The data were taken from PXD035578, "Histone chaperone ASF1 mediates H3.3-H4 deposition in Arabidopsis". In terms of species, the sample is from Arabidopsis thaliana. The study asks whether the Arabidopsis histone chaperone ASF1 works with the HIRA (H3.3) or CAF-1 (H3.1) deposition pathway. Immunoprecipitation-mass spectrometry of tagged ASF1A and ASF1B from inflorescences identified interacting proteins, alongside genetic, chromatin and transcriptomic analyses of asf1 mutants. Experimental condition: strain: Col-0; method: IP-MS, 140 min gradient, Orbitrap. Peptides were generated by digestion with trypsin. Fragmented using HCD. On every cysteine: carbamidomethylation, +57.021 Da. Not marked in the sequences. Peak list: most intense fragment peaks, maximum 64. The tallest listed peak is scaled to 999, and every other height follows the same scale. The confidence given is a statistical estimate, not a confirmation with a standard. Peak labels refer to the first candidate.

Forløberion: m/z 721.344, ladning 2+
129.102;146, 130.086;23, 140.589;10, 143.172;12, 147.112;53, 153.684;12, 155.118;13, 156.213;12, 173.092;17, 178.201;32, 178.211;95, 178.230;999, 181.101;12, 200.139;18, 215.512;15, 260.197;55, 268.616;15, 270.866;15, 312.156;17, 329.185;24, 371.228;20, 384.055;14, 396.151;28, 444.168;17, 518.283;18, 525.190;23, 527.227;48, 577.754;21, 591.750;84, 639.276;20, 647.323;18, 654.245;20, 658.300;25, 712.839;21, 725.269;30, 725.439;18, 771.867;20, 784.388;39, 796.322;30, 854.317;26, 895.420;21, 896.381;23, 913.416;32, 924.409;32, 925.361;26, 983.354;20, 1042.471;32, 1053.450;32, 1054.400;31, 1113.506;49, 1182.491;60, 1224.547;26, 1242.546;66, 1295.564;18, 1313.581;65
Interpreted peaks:
  147.112 y1
  260.197 y2
  518.283 y4
  647.323 y5
  784.388 y6
  913.416 y7
  1042.471 y8
  1113.506 y9
  1242.546 y10
  1313.581 y11
  200.139 b2
  329.185 b3
  658.300 b6
  924.409 b8
  1053.450 b9
  527.227 b9++
  1182.491 b10
  591.750 b10++
  1295.564 b11
  129.102 y1-H2O
  130.086 y1-NH3
  371.228 y3-H2O
  895.420 y7-H2O
  1224.547 y10-H2O
  312.156 b3-NH3
  639.276 b11-H2O++
  712.839 prec-NH3++
  396.151 internal EEH
  525.190 internal EEHE
Peptide matches:
1. KAEAEEHEEELK - 99%
Modifications: none | Theoretical neutral mass: 1440.6733 Da | Matched intensity: 42% | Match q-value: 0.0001 | Neutral mass: 1440.673 Da | Order not fixed by the main ion series: none